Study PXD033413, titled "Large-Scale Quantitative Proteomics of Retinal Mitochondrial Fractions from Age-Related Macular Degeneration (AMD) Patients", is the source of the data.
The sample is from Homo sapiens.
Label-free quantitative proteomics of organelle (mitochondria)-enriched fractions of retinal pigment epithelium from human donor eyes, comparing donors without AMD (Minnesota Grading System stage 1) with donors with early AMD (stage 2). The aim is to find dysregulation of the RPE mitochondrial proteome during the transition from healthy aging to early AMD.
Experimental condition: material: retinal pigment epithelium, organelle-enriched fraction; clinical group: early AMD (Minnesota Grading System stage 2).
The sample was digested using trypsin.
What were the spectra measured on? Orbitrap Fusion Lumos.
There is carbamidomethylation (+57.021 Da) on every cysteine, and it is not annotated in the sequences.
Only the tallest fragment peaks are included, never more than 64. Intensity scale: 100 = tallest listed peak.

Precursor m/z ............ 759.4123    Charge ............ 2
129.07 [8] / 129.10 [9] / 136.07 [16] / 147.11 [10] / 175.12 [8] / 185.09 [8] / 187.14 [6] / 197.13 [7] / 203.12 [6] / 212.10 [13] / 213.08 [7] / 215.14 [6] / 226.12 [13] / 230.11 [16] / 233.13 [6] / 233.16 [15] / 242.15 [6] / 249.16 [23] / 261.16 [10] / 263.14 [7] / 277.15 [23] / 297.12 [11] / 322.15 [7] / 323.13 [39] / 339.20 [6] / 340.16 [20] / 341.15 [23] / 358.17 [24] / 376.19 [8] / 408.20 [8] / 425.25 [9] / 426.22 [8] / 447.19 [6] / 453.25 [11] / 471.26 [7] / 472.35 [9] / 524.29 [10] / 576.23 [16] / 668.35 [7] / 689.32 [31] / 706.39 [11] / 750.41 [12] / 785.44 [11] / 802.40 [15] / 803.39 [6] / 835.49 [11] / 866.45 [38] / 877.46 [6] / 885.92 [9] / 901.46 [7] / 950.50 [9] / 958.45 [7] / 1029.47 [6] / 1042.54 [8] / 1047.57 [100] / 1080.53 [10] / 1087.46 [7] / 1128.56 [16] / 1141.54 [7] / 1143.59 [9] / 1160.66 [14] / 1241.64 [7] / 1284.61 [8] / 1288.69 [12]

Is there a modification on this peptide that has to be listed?
The answer is no.

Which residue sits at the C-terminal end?
Residue: lysine (K).

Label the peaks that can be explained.
- y1 +K, 147.11
- y4 +LIV, 472.35
- y7 +YAE, 835.49
- y8 +D, 950.50
- y9 +P, 1047.57
- y9²⁺, 524.29
- y10 +I, 1160.66
- b2 +QT, 230.11
- b3 +Q, 358.17
- b4 +I, 471.26
- y1-H2O, 129.10
- b2-H2O, 212.10
- b2-NH3, 213.08
- b3-H2O, 340.16
- b3-NH3, 341.15
- b4-H2O, 453.25
- b9-NH3, 1029.47
- b10-H2O, 1141.54
- parent-H2O²⁺, 750.41
- internal-QIP, 339.20
- internal-PDYA, 447.19
- internal-PDYAE, 576.23
- internal-PDYAEL, 689.32
- immonium Y, 136.07

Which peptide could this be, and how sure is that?
#1 QTQIPDYAELIVK, confident, 99%

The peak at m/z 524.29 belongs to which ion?
m/z 524.29, ion y9²⁺, the last 9 residues (PDYAELIVK), charge 2+.

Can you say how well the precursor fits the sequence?
m/z calculated: 759.4141. Resulting error: -2.4 ppm.

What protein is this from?
Neurofibromin (NF1, P21359), residues 2721 to 2733.

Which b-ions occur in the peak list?
b2, b3 and b4.